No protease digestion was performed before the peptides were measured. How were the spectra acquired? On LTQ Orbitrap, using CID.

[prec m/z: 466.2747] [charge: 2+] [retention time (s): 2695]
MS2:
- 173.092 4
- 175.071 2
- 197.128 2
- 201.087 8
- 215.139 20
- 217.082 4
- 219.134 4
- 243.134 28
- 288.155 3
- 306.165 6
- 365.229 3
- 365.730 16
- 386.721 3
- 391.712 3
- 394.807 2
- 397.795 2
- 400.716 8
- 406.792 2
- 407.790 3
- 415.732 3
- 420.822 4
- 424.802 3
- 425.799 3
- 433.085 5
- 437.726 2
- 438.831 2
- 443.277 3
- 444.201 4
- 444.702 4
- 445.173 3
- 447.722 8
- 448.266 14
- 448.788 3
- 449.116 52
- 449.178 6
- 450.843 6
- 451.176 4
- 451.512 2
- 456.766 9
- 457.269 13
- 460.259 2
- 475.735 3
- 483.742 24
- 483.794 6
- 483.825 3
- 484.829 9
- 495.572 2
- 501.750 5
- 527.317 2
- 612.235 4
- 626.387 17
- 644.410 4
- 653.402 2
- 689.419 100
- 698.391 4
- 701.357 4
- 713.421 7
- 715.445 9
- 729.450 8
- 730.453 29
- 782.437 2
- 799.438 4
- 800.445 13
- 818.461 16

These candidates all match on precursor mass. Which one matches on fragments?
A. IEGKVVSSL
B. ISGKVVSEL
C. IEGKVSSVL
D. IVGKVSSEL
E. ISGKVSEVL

Candidate A: IEGKVVSSL. Count the b and y ions that match: 9 for A, 2 for B, 5 for C, 2 for D and 2 for E.

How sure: 99%
Peaks accounted for: internal SS = 175.071, a2 = 215.139, y2 = 219.134, b2 = 243.134, y3-H2O = 288.155, y3 = 306.165, prec-H2O²⁺ = 457.269, b5 = 527.317, b6 = 626.387, y7 = 689.419, b7 = 713.421, b8-H2O = 782.437, b8 = 800.445, y8 = 818.461